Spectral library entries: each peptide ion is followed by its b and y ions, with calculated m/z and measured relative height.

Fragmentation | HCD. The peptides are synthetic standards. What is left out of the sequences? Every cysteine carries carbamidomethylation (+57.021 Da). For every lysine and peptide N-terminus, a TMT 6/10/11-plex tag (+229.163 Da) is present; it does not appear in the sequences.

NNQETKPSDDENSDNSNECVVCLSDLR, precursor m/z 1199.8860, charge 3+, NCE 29
175.1190 15 y1
288.2030 100 y2
344.2131 10 b1
458.2561 5 b2
490.2620 10 y4
586.3146 5 b3
587.3350 50 b6^2
603.3461 15 y5
715.3572 10 b4
736.8909 60 b9^2
763.3767 25 y6
794.4044 60 b10^2
816.4049 5 b5
858.9257 15 b11^2
862.4451 20 y7
915.9471 10 b12^2
959.4631 5 b13^2
961.5135 10 y8
1016.9766 60 b14^2
1073.9980 10 b15^2
1117.5142 10 b16^2
1121.5442 15 y9
1173.6628 20 b6
1174.5355 10 b17^2
1212.9976 5 y21^2
1239.0569 15 b18^2
1250.5868 10 y10
1319.0721 10 b19^2
1364.6296 10 y11
1368.6064 10 b20^2
1418.1406 10 b21^2
1442.1504 5 y23^2
1451.6617 10 y12
1498.1559 5 b22^2
1565.7047 30 y13
1655.7274 25 b25^2
1712.2695 10 b26^2

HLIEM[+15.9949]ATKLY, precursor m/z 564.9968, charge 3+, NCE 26
182.0812 6 y1
240.6602 3 b2^2
295.1652 15 y2
297.2023 8 b3^2
361.7236 39 b4^2
367.2291 11 b1
377.2390 1 y4^2
412.7576 1 y5^2
435.2413 100 b5^2
470.7598 37 b6^2
480.3132 35 b2
486.2753 4 y6^2
521.2836 11 b7^2
550.7966 3 y7^2
593.3973 52 b3
652.4232 43 y3
699.9126 34 b8^2
722.4398 33 b4
753.4708 52 y4
756.4547 6 b9^2
824.5079 41 y5
869.4752 7 b5
940.5123 5 b6
971.5433 11 y6
1100.5859 7 y7

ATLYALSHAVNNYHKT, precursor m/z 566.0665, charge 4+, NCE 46
120.0655 3 y1
301.2073 20 b1
307.6948 8 y3^2
389.2265 4 y4^2
402.2550 54 b2
477.3234 62 y2
503.2694 3 y6^2
515.3391 100 b3
543.8109 10 b8^2
552.8036 2 y7^2
579.3295 18 b9^2
588.3221 4 y8^2
614.3823 32 y3
628.8636 4 b10^2
678.4024 75 b4
685.8851 4 b11^2
749.4395 53 b5
777.4457 8 y4
862.5236 15 b6
891.4886 2 y5
949.5556 17 b7
1005.5315 4 y6
1104.6000 2 y7
1175.6371 2 y8

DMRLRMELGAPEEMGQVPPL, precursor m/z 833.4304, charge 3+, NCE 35
229.1547 76 y2
326.2074 100 y3
345.1971 9 b1
581.3071 3 b7^2
632.3387 1 b3
666.3599 2 b9^2
701.8785 5 b10^2
750.4048 1 b11^2
814.9261 7 b12^2
879.4474 12 b13^2
944.9677 3 b14^2
973.4784 14 b15^2
1037.5077 28 b16^2
1087.0419 4 b17^2

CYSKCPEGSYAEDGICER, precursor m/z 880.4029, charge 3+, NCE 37
175.1190 34 y1
390.2009 22 b1
464.1922 6 y3
499.2807 12 b4^2
579.2960 23 b5^2
634.2977 100 y5
640.2962 10 b3
692.3437 28 b7^2
720.8544 11 b8^2
749.3246 11 y6
764.3704 16 b9^2
845.9021 9 b10^2
881.4207 91 b11^2
949.4044 11 y8
1000.4562 7 y15^2
1003.4554 24 b13^2
1031.9662 10 b14^2
1112.4677 6 y9
1125.5039 6 y17^2
1233.0448 8 b17^2
1256.5212 18 y11